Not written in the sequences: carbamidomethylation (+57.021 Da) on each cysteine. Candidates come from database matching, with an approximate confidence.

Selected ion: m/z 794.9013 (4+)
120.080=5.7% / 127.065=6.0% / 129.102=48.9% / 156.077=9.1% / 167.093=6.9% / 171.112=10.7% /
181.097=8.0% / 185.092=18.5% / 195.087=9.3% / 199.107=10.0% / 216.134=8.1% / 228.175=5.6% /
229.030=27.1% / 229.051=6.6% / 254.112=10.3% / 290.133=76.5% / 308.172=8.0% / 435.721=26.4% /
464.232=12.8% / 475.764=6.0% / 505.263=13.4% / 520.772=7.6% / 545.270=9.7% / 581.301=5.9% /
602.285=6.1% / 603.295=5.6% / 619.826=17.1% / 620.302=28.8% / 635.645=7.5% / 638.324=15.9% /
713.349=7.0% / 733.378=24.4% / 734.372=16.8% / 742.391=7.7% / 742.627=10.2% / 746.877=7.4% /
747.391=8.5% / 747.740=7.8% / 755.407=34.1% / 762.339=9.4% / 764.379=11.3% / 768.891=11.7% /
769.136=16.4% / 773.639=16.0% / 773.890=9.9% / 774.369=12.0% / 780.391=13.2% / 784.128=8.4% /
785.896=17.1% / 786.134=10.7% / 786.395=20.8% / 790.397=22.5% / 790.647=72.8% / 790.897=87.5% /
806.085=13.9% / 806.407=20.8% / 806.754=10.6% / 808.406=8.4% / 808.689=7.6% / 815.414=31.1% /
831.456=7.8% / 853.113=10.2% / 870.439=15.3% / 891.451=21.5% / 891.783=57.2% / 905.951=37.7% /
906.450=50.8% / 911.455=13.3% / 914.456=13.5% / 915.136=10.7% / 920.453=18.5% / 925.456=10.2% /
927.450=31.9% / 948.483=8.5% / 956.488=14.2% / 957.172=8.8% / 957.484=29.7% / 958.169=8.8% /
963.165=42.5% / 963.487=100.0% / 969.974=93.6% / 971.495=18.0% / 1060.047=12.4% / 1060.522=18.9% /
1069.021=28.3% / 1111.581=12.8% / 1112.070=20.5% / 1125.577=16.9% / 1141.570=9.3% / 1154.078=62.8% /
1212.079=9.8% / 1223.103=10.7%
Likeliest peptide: (+42.01)-SSARTPLPTLNERDTEQPTLGHLDSKPSS
P(correct): 99%
Molecular formula: C133H218N40O50; Calculated monoisotopic mass: 3175.5745 Da; Intensity explained: 58%; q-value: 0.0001; Measured neutral mass: 3175.576 Da
Ions assigned:
* 290.133 = y3
* 505.263 = y5
* 733.378 = y7
* 870.439 = y8
* 435.721 = y8(2+)
* 927.450 = y9
* 464.232 = y9(2+)
* 520.772 = y10(2+)
* 1141.570 = y11
* 619.826 = y12(2+)
* 545.270 = b5
* 755.407 = b7
* 790.897 = b14(2+)
* 905.951 = b16(2+)
* 969.974 = b17(2+)
* 1069.021 = b19(2+)
* 1125.577 = b20(2+)
* 1154.078 = b21(2+)
* 815.414 = b22(3+)
* 853.113 = b23(3+)
* 891.451 = b24(3+)
* 920.453 = b25(3+)
* 963.165 = b26(3+)
* 602.285 = y6-H2O
* 925.456 = y17-H2O(2+)
* 1060.522 = b19-NH3(2+)
* 790.397 = p-H2O(4+)
* 790.647 = p-NH3(4+)
* 167.093 = internal-GH-CO
* 171.112 = internal-LG
* 181.097 = internal-TP-H2O
* 185.092 = internal-PS
* 195.087 = internal-GH
* 199.107 = internal-TP
* 216.134 = internal-SK
* 308.172 = internal-LGH
* 891.783 = b24(3+) 13C
* 906.450 = b16(2+) 13C

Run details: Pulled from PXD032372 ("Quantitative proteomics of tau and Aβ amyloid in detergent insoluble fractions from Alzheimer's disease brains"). Sample source (organism): Homo sapiens. Recorded for this sample: material: frontal cortex; clinical group: Alzheimer's disease. The peptides come from proteins digested with Lys-N. Acquisition details: instrument Orbitrap Eclipse, fragmentation HCD.